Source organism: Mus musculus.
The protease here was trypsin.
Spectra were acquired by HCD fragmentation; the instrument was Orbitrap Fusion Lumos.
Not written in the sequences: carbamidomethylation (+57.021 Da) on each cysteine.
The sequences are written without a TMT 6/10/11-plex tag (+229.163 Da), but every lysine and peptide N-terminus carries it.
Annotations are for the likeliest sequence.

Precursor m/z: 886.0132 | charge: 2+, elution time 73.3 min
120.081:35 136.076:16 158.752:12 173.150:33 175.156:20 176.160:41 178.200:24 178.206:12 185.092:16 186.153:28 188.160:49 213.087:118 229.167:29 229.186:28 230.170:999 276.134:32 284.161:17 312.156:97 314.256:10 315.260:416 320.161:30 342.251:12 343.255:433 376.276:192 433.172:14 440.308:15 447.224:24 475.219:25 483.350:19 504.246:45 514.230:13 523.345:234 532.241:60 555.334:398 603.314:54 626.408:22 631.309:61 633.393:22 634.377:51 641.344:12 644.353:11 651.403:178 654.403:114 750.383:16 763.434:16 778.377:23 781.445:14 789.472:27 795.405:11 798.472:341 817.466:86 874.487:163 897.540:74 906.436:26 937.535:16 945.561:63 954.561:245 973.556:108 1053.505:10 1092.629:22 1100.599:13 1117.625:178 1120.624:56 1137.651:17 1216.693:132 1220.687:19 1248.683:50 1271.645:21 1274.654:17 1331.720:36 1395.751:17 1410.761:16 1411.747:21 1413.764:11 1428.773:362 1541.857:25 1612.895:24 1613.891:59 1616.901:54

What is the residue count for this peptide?
Length: 11 residues.

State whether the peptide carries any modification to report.
Negative.

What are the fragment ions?
y1 (376.276) | y2 (523.345) | y3 (651.403) | y4 (798.472) | y5 (897.540) | y6 (954.561) | y7 (1117.625) | y8 (1216.693) | y9 (1331.720) | y10 (1428.773) | b1 (343.255) | b2 (440.308) | b3 (555.334) | b4 (654.403) | b5 (817.466) | b6 (874.487) | b7 (973.556) | b8 (1120.624) | b9 (1248.683) | b10 (1395.751) | y3-H2O (633.393) | y3-NH3 (634.377) | y4-NH3 (781.445) | y6-NH3 (937.535) | y7-NH3 (1100.599) | y10-H2O (1410.761) | y10-NH3 (1411.747) | a1 (315.260) | a4 (626.408) | a5 (789.472) | a7 (945.561) | a8 (1092.629) | a9 (1220.687) | int. PD-CO (185.092) | int. PD (213.087) | int. FQ (276.134) | int. PDV (312.156) | int. VYG (320.161) | int. PDVY (475.219) | int. PDVYG (532.241) | int. PDVYGV (631.309) | imm(F) (120.081) | imm(Y) (136.076) | intact tag (230.170)

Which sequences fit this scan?
LPDVYGVFQFK
Match confidence: almost certain, 99%

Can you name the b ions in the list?
b1, b2, b3, b4, b5, b6, b7, b8, b9 and b10.

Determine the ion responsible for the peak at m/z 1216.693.
What appears at m/z 1216.693 is y8, namely the last 8 residues (VYGVFQFK), charge 1+.